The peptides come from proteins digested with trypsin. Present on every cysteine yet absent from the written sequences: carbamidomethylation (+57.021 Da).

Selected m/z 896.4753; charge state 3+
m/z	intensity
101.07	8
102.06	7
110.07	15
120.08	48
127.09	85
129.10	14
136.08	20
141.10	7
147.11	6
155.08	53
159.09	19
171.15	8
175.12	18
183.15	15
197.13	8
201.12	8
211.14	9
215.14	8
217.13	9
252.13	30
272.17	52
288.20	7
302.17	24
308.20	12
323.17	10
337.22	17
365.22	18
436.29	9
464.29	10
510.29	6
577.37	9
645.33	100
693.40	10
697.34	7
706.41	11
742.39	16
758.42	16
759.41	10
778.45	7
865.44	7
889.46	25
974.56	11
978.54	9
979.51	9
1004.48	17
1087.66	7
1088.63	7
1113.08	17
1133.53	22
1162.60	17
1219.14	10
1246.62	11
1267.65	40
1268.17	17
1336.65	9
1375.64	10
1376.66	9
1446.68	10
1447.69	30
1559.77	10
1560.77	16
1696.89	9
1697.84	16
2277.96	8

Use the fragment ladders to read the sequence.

From precursor m/z 896.4753 and charge 3+, the neutral mass comes to 2686.404 Da.

Beginning at water plus a proton (19.018), read the y ions from the C-terminus:
y1 175.12: +156.10 = R
y2 272.17: +97.05 = P
y 645.33: +373.16 = an unread stretch
y 758.42: +113.09 = L/I
y 889.46: +131.04 = M
y 1004.48: +115.02 = D
y 1133.53: +129.05 = E
y 1246.62: +113.09 = L/I
y 1375.64: +129.02 = E
y 1446.68: +71.04 = A
y 1559.77: +113.09 = L/I
From: last y ion; to: whole peptide (MH+); difference: 1127.64 = an unread stretch

b-ion ladder, read starting at the N-terminus, from a single proton (1.007):
b2 155.08: +154.07 = tentatively G + P, order unknown
b3 252.13: +97.05 = P
b4 365.22: +113.09 = L/I
b5 464.29: +99.07 = V
b6 577.37: +113.08 = L/I
b7 706.41: +129.04 = E

Across the two ladders, b 706.41 to the complement of y 1559.77: 422.24 = an unread stretch

Putting the steps together: [154.07]PLVLE[422.24]LAELEDML[373.16]PR. This is not a full sequence. I and L are not distinguished.

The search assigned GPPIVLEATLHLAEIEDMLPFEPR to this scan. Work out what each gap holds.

154.07: GP, 154.074 by calculation
422.24: ATLH, 422.228 by calculation
373.16: PFE, 373.164 by calculation
The whole peptide comes to 2686.404 Da, against 2686.404 measured.

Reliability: very high
Peak identities:
m/z 102.06: imm(E)
m/z 110.07: imm(H)
m/z 120.08: imm(F)
m/z 127.09: a2
m/z 155.08: b2
m/z 175.12: y1
m/z 183.15: internal-PI-CO
m/z 197.13: internal-TL-H2O
m/z 211.14: internal-PI
m/z 215.14: internal-TL
m/z 252.13: b3
m/z 272.17: y2
m/z 308.20: internal-PPI
m/z 323.17: y5++
m/z 337.22: a4
m/z 365.22: b4
m/z 464.29: b5
m/z 577.37: b6
m/z 645.33: y5
m/z 706.41: b7
m/z 758.42: y6
m/z 889.46: y7
m/z 1004.48: y8
m/z 1133.53: y9
m/z 1246.62: y10
m/z 1375.64: y11
m/z 1446.68: y12
m/z 1559.77: y13
m/z 1560.77: y13 M+1